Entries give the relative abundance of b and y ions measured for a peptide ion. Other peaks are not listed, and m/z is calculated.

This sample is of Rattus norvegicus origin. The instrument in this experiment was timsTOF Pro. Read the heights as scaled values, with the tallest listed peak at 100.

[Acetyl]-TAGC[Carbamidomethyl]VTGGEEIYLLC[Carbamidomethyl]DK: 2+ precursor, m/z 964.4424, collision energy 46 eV
422.170	10	y3
535.254	100	y4
648.339	66	y5
811.402	96	y6
924.486	93	y7
1053.529	39	y8

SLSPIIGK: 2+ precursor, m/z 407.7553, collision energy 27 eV
288.155	70	b3
317.218	62	y3
430.302	48	y4
498.292	46	b5
527.355	43	y5
614.387	100	y6
727.471	29	y7

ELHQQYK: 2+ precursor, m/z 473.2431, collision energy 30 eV
310.176	39	y2
380.193	61	b3
438.235	100	y3
508.251	62	b4
566.293	85	y4
636.310	91	b5
799.373	18	b6
816.436	20	y6

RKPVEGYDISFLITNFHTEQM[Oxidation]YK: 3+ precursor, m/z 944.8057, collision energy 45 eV
285.203	37	b2
473.243	49	b8 2+
476.713	39	y7 2+
573.301	9	b10 2+
585.270	20	y4
607.269	37	y9 2+
610.367	44	b5
646.835	31	b11 2+
657.793	34	y10 2+
703.377	38	b12 2+
714.313	23	y5
714.335	6	y11 2+
759.919	28	b13 2+
770.877	21	y12 2+
815.360	24	y6
940.999	24	b16 2+
944.469	28	y15 2+
945.479	100	b8
952.419	34	y7
1058.563	15	b9
1145.595	11	b10
1262.120	15	b21 2+
1427.662	16	y11

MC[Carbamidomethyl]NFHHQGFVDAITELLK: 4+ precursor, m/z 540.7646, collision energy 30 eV
260.197	74	y2
502.324	55	y4
580.232	47	b9 2+
603.371	71	y5
629.766	79	b10 2+
687.279	69	b11 2+
716.455	52	y6
722.798	100	b12 2+
827.308	13	b6
902.519	55	y8
955.366	25	b7

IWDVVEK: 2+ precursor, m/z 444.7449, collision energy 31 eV
276.155	37	y2
300.171	9	b2
375.224	40	y3
415.198	16	b3
474.292	60	y4
514.266	17	b4
589.319	100	y5
775.398	83	y6

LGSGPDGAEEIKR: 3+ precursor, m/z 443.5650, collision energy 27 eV
303.214	27	y2
401.725	73	y7 2+
507.764	52	y9 2+
536.275	100	y10 2+
545.341	39	y4
579.791	36	y11 2+
584.267	10	b7
608.302	44	y12 2+
674.383	39	y5
745.420	25	y6
802.442	36	y7
917.469	28	y8
1014.521	17	y9

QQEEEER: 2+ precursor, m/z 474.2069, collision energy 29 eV
257.124	80	b2
433.204	48	y3
562.247	65	y4
691.289	100	y5
773.295	48	b6
819.348	31	y6

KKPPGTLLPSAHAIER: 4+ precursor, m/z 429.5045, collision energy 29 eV
313.174	44	y5 2+
348.693	100	y6 2+
392.209	55	y7 2+
417.246	47	y3
440.735	67	y8 2+
488.283	42	y4
609.372	35	b6
625.342	53	y5
696.379	40	y6
722.456	29	b7
783.411	51	y7
835.540	32	b8
880.464	30	y8
993.548	15	y9
1090.662	33	b11

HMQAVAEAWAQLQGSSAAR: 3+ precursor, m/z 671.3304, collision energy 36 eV
246.156	33	y2
317.193	65	y3
491.257	46	y5
548.279	52	y6
567.271	25	b5
612.285	60	b11 2+
623.320	81	y12 2+
638.308	54	b6
676.337	53	y7
767.350	43	b7
789.421	86	y8
838.388	44	b8
848.399	32	b16 2+
917.480	53	y9
919.436	100	b18 2+
988.517	83	y10
1095.504	34	b10
1174.596	36	y11
1245.633	33	y12

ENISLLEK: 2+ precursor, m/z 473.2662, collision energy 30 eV
276.155	46	y2
357.177	35	b3
389.239	61	y3
502.324	64	y4
589.356	100	y5
702.440	52	y6
816.483	39	y7